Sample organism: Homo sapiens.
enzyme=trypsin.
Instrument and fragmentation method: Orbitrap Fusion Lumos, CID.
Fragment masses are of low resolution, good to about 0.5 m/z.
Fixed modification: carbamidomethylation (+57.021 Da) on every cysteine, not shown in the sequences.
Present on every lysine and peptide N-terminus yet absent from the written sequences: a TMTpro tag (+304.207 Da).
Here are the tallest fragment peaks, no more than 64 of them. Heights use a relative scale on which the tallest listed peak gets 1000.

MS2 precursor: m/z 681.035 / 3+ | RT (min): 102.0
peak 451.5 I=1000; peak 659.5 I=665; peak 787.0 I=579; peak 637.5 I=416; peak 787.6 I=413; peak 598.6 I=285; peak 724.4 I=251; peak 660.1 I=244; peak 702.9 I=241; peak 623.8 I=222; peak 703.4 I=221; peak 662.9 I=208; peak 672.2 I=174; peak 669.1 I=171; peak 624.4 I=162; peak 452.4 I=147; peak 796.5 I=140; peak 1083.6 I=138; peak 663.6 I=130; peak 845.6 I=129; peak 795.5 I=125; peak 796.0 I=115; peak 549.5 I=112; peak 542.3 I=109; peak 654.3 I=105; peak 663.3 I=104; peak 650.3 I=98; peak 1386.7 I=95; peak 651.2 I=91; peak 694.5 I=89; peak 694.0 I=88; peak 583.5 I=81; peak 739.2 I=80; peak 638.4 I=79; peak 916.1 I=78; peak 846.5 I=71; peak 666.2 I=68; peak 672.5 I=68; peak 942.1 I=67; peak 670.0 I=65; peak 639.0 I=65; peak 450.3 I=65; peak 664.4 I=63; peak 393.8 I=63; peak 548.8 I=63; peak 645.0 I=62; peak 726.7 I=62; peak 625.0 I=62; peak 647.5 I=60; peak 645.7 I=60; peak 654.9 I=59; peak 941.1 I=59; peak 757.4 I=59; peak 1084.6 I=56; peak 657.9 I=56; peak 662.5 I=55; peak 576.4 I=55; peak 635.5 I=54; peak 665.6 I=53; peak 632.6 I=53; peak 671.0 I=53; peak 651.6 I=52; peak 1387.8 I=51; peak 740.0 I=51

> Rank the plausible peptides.
* IFPYEEYASWK (99%)

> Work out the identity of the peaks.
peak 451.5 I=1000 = y1; peak 659.5 I=665 = b8^2; peak 787.0 I=579 = b10-H2O^2; peak 637.5 I=416 = y2; peak 787.6 I=413 = n/a; peak 598.6 I=285 = n/a; peak 724.4 I=251 = y3; peak 660.1 I=244 = n/a; peak 702.9 I=241 = b9^2; peak 623.8 I=222 = b7^2; peak 703.4 I=221 = n/a; peak 662.9 I=208 = n/a; peak 672.2 I=174 = n/a; peak 669.1 I=171 = n/a; peak 624.4 I=162 = n/a; peak 452.4 I=147 = y1 13C; peak 796.5 I=140 = n/a; peak 1083.6 I=138 = b6; peak 663.6 I=130 = n/a; peak 845.6 I=129 = n/a; peak 795.5 I=125 = y4; peak 796.0 I=115 = b10^2; peak 549.5 I=112 = n/a; peak 542.3 I=109 = b6^2; peak 654.3 I=105 = n/a; peak 663.3 I=104 = n/a; peak 650.3 I=98 = b8-H2O^2; peak 1386.7 I=95 = b9-H2O; peak 651.2 I=91 = n/a; peak 694.5 I=89 = n/a; peak 694.0 I=88 = b9-H2O^2; peak 583.5 I=81 = n/a; peak 739.2 I=80 = y9^2; peak 638.4 I=79 = y2 13C; peak 916.1 I=78 = n/a; peak 846.5 I=71 = n/a; peak 666.2 I=68 = n/a; peak 672.5 I=68 = n/a; peak 942.1 I=67 = n/a; peak 670.0 I=65 = n/a; peak 639.0 I=65 = n/a; peak 450.3 I=65 = n/a; peak 664.4 I=63 = n/a; peak 393.8 I=63 = n/a; peak 548.8 I=63 = n/a; peak 645.0 I=62 = n/a; peak 726.7 I=62 = n/a; peak 625.0 I=62 = n/a; peak 647.5 I=60 = n/a; peak 645.7 I=60 = n/a; peak 654.9 I=59 = n/a; peak 941.1 I=59 = n/a; peak 757.4 I=59 = n/a; peak 1084.6 I=56 = b6 13C; peak 657.9 I=56 = n/a; peak 662.5 I=55 = b3; peak 576.4 I=55 = n/a; peak 635.5 I=54 = n/a; peak 665.6 I=53 = n/a; peak 632.6 I=53 = n/a; peak 671.0 I=53 = n/a; peak 651.6 I=52 = n/a; peak 1387.8 I=51 = b9-H2O 13C; peak 740.0 I=51 = n/a

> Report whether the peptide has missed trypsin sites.
No.

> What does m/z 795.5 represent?
Peak m/z 795.5 -> y4: the last 4 residues (ASWK), charge 1+.

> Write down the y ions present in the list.
y1, y2, y3, y4 and y9.

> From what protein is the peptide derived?
TGF-beta receptor type-2 (TGFBR2, P37173), residues 278 to 288.